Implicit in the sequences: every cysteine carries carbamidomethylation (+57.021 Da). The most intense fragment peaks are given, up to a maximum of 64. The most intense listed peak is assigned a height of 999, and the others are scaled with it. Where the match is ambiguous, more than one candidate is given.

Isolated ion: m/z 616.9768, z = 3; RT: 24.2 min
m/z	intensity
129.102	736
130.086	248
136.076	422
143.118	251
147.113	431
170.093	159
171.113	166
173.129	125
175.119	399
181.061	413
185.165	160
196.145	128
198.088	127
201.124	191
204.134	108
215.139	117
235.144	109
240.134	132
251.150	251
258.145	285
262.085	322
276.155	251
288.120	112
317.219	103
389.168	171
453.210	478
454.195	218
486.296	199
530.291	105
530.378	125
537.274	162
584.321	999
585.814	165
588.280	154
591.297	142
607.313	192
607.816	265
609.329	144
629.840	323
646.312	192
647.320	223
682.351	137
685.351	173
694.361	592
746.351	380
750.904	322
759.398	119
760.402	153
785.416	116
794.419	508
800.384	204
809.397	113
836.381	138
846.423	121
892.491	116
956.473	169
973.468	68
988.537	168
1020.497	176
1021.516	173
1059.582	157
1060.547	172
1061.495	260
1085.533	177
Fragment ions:
- 175.119: y1
- 198.088: b2-CH4SO
- 262.085: b2
- 530.291: y9++
- 530.378: y4
- 585.814: y10-NH3++
- 629.840: y11++
- 685.351: y12-H2O++
- 694.361: y12++
- 750.904: y13++
- 785.416: y14-H2O++
- 794.419: y14++
- 988.537: y8
- 1059.582: y9
Best hit: NM[Oxidation]SIEAQADEVDKVKR 0.99
PTMs: oxidation on M2 | Calculated mass: 1847.9047 Da | Matched intensity: 24% | Bonds covered: 8 of 15 | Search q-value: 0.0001 | Observed mass: 1847.909 Da

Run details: The peptides come from proteins digested with trypsin.